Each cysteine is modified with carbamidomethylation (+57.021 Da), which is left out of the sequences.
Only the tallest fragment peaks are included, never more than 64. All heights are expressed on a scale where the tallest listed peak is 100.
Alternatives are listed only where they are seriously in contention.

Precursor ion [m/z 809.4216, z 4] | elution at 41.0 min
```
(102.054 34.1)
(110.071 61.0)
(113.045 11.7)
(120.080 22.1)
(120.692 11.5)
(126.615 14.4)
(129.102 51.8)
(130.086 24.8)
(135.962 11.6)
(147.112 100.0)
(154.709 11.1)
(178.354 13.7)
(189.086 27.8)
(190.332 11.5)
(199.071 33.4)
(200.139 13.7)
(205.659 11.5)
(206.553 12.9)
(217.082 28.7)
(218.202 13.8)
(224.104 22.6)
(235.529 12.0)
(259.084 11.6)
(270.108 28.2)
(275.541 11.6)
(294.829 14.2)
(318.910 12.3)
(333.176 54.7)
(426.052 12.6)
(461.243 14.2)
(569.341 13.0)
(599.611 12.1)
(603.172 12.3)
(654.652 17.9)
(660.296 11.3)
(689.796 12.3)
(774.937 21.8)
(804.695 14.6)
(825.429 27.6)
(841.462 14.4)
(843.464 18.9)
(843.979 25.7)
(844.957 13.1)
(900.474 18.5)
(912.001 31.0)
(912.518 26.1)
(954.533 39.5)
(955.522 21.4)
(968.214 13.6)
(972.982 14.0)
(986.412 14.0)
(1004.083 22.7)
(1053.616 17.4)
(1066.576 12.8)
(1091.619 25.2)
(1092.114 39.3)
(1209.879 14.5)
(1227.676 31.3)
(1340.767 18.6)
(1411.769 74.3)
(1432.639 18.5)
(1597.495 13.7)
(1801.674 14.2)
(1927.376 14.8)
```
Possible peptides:
1. ESAPSRIVN[Deamidated]VSSLAHHLGRIHFHNLQGEK (80%)
2. ESAPSRIVNVSSLAHHLGRIHFHNLQGEK via the M+1 peak (10%)
Either deamidation, or the instrument picked a heavier isotope.
Protein match: Retinol dehydrogenase 11 (RDH11, Q8TC12) | Protein positions: 166-194 | Species: Homo sapiens | Neutral mass: 3233.657 Da
Assigned peaks (top candidate): 102.054: a1, 110.071: immonium H, 120.080: immonium F, 129.102: y1-H2O, 130.086: y1-NH3, 147.112: y1, 189.086: a2, 199.071: b2-H2O, 217.082: b2, 270.108: b3-H2O, 333.176: y3, 461.243: y4, 774.937: y13++, 825.429: y7, 843.464: y14++, 900.474: b17++, 912.001: y15++

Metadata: The sample material stems from Homo sapiens. Proteins were cut into peptides with trypsin. Dissociation method: HCD.